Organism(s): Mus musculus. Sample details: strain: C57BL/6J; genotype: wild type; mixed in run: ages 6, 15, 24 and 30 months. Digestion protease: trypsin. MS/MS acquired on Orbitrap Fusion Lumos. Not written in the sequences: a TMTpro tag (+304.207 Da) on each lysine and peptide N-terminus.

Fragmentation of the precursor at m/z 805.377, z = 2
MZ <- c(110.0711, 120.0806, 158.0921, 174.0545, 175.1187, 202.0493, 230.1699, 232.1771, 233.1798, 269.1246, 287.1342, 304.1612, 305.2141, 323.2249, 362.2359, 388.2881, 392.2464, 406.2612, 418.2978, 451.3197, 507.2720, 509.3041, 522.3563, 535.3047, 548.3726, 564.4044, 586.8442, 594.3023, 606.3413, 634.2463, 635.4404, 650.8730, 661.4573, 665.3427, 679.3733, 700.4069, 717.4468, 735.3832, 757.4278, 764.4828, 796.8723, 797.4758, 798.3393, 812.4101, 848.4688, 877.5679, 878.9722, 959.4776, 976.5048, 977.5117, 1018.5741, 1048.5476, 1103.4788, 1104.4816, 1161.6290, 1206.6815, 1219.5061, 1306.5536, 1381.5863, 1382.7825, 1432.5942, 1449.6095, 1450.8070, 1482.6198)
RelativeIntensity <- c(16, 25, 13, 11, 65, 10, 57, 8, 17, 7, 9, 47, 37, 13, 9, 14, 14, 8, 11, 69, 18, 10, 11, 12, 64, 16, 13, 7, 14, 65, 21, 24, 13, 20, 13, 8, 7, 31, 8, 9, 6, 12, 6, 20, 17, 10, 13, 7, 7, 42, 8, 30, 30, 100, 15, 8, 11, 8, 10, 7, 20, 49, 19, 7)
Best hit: SDSAFFW(diox)EER, probability 90%
Modifications: dioxidation on W7
Molecular formula: C66[13C]7H101N15[15N]2O24
Calculated mass: 1608.7381 Da
Intensity explained: 29%
Backbone bonds with an ion: 8 of 9
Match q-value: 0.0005
Observed mass: 1608.739 Da
Order taken from the database: W7-E8
Peak labels: {"175.1187": "y1+", "304.1612": "y2+", "798.3393": "y5+", "1103.4788": "y8+", "392.2464": "b1+", "507.2720": "b2+", "594.3023": "b3+", "665.3427": "b4+", "812.4101": "b5+", "959.4776": "b6+", "158.0921": "y1-NH3+", "287.1342": "y2-NH3+", "634.2463": "y4-NH3+", "120.0806": "imm. F", "305.2141": "tag ion"}